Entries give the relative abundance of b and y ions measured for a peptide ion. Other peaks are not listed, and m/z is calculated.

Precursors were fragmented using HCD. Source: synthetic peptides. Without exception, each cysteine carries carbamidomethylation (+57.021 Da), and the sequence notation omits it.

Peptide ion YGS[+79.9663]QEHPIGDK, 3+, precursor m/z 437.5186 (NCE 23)
m/z:529.298 | intensity:999 | label:y5
m/z:574.243 | intensity:859 | label:y10²⁺
m/z:265.153 | intensity:819 | label:y5²⁺
m/z:545.732 | intensity:599 | label:y9²⁺
m/z:391.629 | intensity:400 | label:b6²⁺
m/z:221.092 | intensity:390 | label:b2
m/z:147.113 | intensity:270 | label:y1
m/z:319.161 | intensity:210 | label:y3
m/z:582.721 | intensity:210 | label:b10²⁺
m/z:333.682 | intensity:200 | label:y6²⁺
m/z:432.245 | intensity:200 | label:y4
m/z:462.233 | intensity:150 | label:y8²⁺
m/z:782.250 | intensity:150 | label:b6
m/z:666.357 | intensity:130 | label:y6
m/z:388.090 | intensity:120 | label:b3
m/z:398.203 | intensity:110 | label:y7²⁺
m/z:440.155 | intensity:50 | label:b7²⁺
m/z:645.192 | intensity:50 | label:b5
m/z:795.400 | intensity:50 | label:y7

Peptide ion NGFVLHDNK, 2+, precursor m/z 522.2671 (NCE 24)
m/z:725.394 | intensity:999 | label:y6
m/z:319.140 | intensity:949 | label:b3
m/z:626.326 | intensity:809 | label:y5
m/z:261.156 | intensity:719 | label:y2
m/z:513.242 | intensity:629 | label:y4
m/z:783.378 | intensity:549 | label:b7
m/z:465.246 | intensity:460 | label:y8²⁺
m/z:172.072 | intensity:310 | label:b2
m/z:418.208 | intensity:290 | label:b4
m/z:436.735 | intensity:260 | label:y7²⁺
m/z:872.462 | intensity:230 | label:y7
m/z:376.183 | intensity:200 | label:y3
m/z:668.352 | intensity:120 | label:b6
m/z:929.484 | intensity:100 | label:y8
m/z:147.113 | intensity:90 | label:y1
m/z:897.421 | intensity:80 | label:b8
m/z:531.293 | intensity:70 | label:b5
m/z:363.201 | intensity:50 | label:y6²⁺
m/z:313.666 | intensity:20 | label:y5²⁺

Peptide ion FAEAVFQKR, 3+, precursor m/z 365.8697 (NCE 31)
m/z:578.341 | intensity:999 | label:y4
m/z:748.446 | intensity:460 | label:y6
m/z:431.272 | intensity:360 | label:y3
m/z:677.409 | intensity:350 | label:y5
m/z:175.119 | intensity:280 | label:y1
m/z:374.727 | intensity:260 | label:y6²⁺
m/z:289.674 | intensity:230 | label:y4²⁺
m/z:339.208 | intensity:210 | label:y5²⁺
m/z:303.214 | intensity:170 | label:y2
m/z:474.767 | intensity:150 | label:y8²⁺
m/z:219.113 | intensity:130 | label:b2
m/z:439.248 | intensity:110 | label:y7²⁺
m/z:348.155 | intensity:40 | label:b3
m/z:419.193 | intensity:40 | label:b4
m/z:877.489 | intensity:30 | label:y7

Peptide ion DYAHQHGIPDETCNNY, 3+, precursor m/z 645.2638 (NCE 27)
m/z:922.417 | intensity:999 | label:b8
m/z:632.273 | intensity:470 | label:b11²⁺
m/z:461.712 | intensity:380 | label:b8²⁺
m/z:682.797 | intensity:370 | label:b12²⁺
m/z:182.081 | intensity:350 | label:y1
m/z:405.170 | intensity:290 | label:b7²⁺
m/z:567.752 | intensity:240 | label:b10²⁺
m/z:819.834 | intensity:210 | label:b14²⁺
m/z:876.855 | intensity:180 | label:b15²⁺
m/z:809.333 | intensity:170 | label:b7
m/z:762.812 | intensity:150 | label:b13²⁺
m/z:279.098 | intensity:130 | label:b2
m/z:296.124 | intensity:100 | label:y2
m/z:752.311 | intensity:80 | label:b6
m/z:615.252 | intensity:60 | label:b5
m/z:487.194 | intensity:50 | label:b4
m/z:1263.539 | intensity:50 | label:b11
m/z:1134.496 | intensity:40 | label:b10
m/z:376.659 | intensity:30 | label:b6²⁺
m/z:1012.368 | intensity:30 | label:y8
m/z:410.167 | intensity:20 | label:y3
m/z:510.238 | intensity:20 | label:b9²⁺
m/z:724.299 | intensity:20 | label:y12²⁺
m/z:1019.469 | intensity:20 | label:b9
m/z:1364.587 | intensity:20 | label:b12
m/z:350.135 | intensity:10 | label:b3

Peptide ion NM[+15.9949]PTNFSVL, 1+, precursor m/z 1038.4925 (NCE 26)
m/z:777.414 | intensity:999 | label:y7
m/z:721.297 | intensity:509 | label:b6
m/z:907.398 | intensity:320 | label:b8
m/z:262.086 | intensity:230 | label:b2
m/z:808.329 | intensity:150 | label:b7
m/z:574.229 | intensity:140 | label:b5
m/z:359.138 | intensity:40 | label:b3
m/z:924.450 | intensity:40 | label:y8

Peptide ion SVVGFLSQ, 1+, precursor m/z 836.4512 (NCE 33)
m/z:234.108 | intensity:999 | label:y2
m/z:343.198 | intensity:659 | label:b4
m/z:187.108 | intensity:490 | label:b2
m/z:490.266 | intensity:430 | label:b5
m/z:147.076 | intensity:420 | label:y1
m/z:347.193 | intensity:360 | label:y3
m/z:286.176 | intensity:210 | label:b3
m/z:650.351 | intensity:120 | label:y6
m/z:551.282 | intensity:80 | label:y5
m/z:603.350 | intensity:80 | label:b6
m/z:494.261 | intensity:70 | label:y4
m/z:690.382 | intensity:60 | label:b7

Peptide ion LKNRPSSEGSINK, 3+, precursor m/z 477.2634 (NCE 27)
m/z:594.802 | intensity:999 | label:y11²⁺
m/z:658.849 | intensity:369 | label:y12²⁺
m/z:528.775 | intensity:65 | label:b10²⁺
m/z:585.317 | intensity:65 | label:b11²⁺
m/z:642.339 | intensity:65 | label:b12²⁺
m/z:147.113 | intensity:43 | label:y1
m/z:242.186 | intensity:43 | label:b2
m/z:261.156 | intensity:43 | label:y2
m/z:518.293 | intensity:43 | label:y5
m/z:537.781 | intensity:22 | label:y10²⁺

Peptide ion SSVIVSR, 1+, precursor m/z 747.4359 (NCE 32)
m/z:387.224 | intensity:999 | label:b4
m/z:274.140 | intensity:809 | label:b3
m/z:175.119 | intensity:609 | label:y1
m/z:262.151 | intensity:150 | label:y2
m/z:361.219 | intensity:140 | label:y3
m/z:486.292 | intensity:140 | label:b5

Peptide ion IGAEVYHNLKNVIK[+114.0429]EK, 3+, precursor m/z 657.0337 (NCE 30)
m/z:928.505 | intensity:999 | label:y15²⁺
m/z:171.113 | intensity:410 | label:b2
m/z:750.420 | intensity:350 | label:y11²⁺
m/z:899.994 | intensity:310 | label:y14²⁺
m/z:518.293 | intensity:270 | label:y3
m/z:668.888 | intensity:270 | label:y10²⁺
m/z:799.954 | intensity:270 | label:y12²⁺
m/z:864.476 | intensity:240 | label:y13²⁺
m/z:844.489 | intensity:220 | label:y6
m/z:631.377 | intensity:180 | label:y4
m/z:242.150 | intensity:170 | label:b3
m/z:147.113 | intensity:140 | label:y1
m/z:371.193 | intensity:120 | label:b4
m/z:730.446 | intensity:120 | label:y5
m/z:600.359 | intensity:110 | label:y9²⁺
m/z:884.426 | intensity:110 | label:b8
m/z:972.584 | intensity:110 | label:y7
m/z:620.328 | intensity:100 | label:b11²⁺
m/z:1199.711 | intensity:80 | label:y9
m/z:276.155 | intensity:60 | label:y2
m/z:847.473 | intensity:60 | label:b14²⁺
m/z:997.510 | intensity:60 | label:b9
m/z:1085.668 | intensity:50 | label:y8
m/z:470.261 | intensity:30 | label:b5

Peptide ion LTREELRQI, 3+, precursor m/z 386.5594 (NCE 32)
m/z:522.793 | intensity:999 | label:y8²⁺
m/z:513.788 | intensity:120 | label:b8²⁺
m/z:472.270 | intensity:100 | label:y7²⁺
m/z:529.346 | intensity:100 | label:y4
m/z:787.431 | intensity:100 | label:y6
m/z:416.262 | intensity:80 | label:y3
m/z:449.759 | intensity:80 | label:b7²⁺
m/z:629.325 | intensity:80 | label:b5
m/z:500.283 | intensity:70 | label:b4
m/z:132.102 | intensity:50 | label:y1
m/z:260.160 | intensity:30 | label:y2
m/z:658.388 | intensity:30 | label:y5
m/z:742.409 | intensity:10 | label:b6

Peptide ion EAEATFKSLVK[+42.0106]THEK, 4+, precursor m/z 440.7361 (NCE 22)
m/z:477.605 | intensity:999 | label:y12³⁺
m/z:453.926 | intensity:789 | label:y11³⁺
m/z:420.243 | intensity:310 | label:y10³⁺
m/z:520.619 | intensity:240 | label:y13³⁺
m/z:492.280 | intensity:200 | label:y8²⁺
m/z:392.222 | intensity:180 | label:y6²⁺
m/z:684.367 | intensity:110 | label:y5
m/z:514.262 | intensity:100 | label:y4
m/z:629.861 | intensity:100 | label:y10²⁺
m/z:680.385 | intensity:100 | label:y11²⁺
m/z:544.298 | intensity:90 | label:y14³⁺
m/z:556.327 | intensity:90 | label:y9²⁺
m/z:201.087 | intensity:70 | label:b2
m/z:448.764 | intensity:60 | label:y7²⁺
m/z:715.904 | intensity:60 | label:y12²⁺
m/z:371.221 | intensity:50 | label:y9³⁺
m/z:342.687 | intensity:40 | label:y5²⁺
m/z:783.436 | intensity:40 | label:y6
m/z:147.113 | intensity:30 | label:y1
m/z:413.214 | intensity:20 | label:y3
m/z:257.635 | intensity:10 | label:y4²⁺